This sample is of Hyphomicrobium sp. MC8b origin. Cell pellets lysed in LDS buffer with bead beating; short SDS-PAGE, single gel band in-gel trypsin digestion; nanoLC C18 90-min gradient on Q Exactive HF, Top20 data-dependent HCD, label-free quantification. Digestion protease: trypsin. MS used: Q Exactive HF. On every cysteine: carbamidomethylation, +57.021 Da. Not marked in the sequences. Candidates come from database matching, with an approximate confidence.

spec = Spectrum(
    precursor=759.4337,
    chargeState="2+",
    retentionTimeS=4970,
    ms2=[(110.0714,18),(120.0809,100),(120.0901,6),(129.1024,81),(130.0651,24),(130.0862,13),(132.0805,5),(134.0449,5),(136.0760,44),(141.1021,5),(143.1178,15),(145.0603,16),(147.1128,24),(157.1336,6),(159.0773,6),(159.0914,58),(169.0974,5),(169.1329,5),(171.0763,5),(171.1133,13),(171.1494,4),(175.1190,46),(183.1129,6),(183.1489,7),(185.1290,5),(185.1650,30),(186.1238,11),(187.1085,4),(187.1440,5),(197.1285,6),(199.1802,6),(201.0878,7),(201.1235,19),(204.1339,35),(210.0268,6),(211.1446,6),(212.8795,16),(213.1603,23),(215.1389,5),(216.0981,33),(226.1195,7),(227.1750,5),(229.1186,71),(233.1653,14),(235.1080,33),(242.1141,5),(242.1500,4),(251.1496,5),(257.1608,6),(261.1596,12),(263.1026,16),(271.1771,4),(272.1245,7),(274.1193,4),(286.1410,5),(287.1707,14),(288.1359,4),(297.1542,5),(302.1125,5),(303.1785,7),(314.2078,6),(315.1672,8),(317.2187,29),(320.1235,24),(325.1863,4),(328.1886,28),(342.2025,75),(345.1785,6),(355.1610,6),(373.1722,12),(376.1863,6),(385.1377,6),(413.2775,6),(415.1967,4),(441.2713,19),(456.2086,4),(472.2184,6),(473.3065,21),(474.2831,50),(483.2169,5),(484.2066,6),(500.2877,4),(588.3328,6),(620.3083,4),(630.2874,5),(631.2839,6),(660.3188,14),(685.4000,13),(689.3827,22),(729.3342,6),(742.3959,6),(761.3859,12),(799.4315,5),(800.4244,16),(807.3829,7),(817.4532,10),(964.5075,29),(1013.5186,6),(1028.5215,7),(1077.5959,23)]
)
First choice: none found
Measured neutral mass: 1516.853 Da